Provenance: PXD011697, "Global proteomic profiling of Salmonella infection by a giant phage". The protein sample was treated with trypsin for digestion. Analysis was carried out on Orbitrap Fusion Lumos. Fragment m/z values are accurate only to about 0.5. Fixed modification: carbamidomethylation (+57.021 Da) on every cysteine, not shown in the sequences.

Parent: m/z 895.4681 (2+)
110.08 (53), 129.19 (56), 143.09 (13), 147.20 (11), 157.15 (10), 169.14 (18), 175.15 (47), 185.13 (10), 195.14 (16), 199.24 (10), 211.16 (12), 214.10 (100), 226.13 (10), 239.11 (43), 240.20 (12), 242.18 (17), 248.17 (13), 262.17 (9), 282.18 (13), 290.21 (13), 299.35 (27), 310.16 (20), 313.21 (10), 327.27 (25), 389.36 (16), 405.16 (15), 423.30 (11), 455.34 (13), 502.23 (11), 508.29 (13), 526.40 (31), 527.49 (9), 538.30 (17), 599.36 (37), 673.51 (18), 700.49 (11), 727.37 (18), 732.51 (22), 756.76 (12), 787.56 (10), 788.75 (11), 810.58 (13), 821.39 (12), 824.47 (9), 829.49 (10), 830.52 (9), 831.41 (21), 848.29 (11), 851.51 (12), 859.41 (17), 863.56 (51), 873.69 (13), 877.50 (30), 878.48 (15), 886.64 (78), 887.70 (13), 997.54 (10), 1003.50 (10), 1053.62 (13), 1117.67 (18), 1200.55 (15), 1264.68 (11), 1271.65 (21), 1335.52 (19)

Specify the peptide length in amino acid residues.
A total of 16 residues.

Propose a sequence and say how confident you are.
AAALKAFNEM[Oxidation]QPIVDR 99%

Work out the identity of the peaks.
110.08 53 unknown
129.19 56 unknown
143.09 13 b2
147.20 11 unknown
157.15 10 y1-H2O
169.14 18 unknown
175.15 47 y1
185.13 10 unknown
195.14 16 unknown
199.24 10 unknown
211.16 12 unknown
214.10 100 b3
226.13 10 unknown
239.11 43 unknown
240.20 12 unknown
242.18 17 unknown
248.17 13 unknown
262.17 9 unknown
282.18 13 unknown
290.21 13 y2
299.35 27 unknown
310.16 20 unknown
313.21 10 unknown
327.27 25 b4
389.36 16 y3
405.16 15 unknown
423.30 11 unknown
455.34 13 b5
502.23 11 y4 or y8^2
508.29 13 b6-H2O
526.40 31 b6
527.49 9 b6 iso1
538.30 17 unknown
599.36 37 y5
673.51 18 b7
700.49 11 unknown
727.37 18 y6
732.51 22 y12^2
756.76 12 unknown
787.56 10 b8
788.75 11 unknown
810.58 13 unknown
821.39 12 unknown
824.47 9 y14^2
829.49 10 unknown
830.52 9 unknown
831.41 21 unknown
848.29 11 unknown
851.51 12 unknown
859.41 17 unknown
863.56 51 unknown
873.69 13 unknown
877.50 30 unknown
878.48 15 unknown
886.64 78 prec-H2O^2
887.70 13 unknown
997.54 10 unknown
1003.50 10 y8
1053.62 13 unknown
1117.67 18 y9
1200.55 15 unknown
1264.68 11 y10
1271.65 21 b12-NH3
1335.52 19 y11

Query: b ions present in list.
b2, b3, b4, b5, b6, b7 and b8.

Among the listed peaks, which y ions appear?
y1, y2, y3, y5, y6, y8, y9, y10, y11, y12 and y14.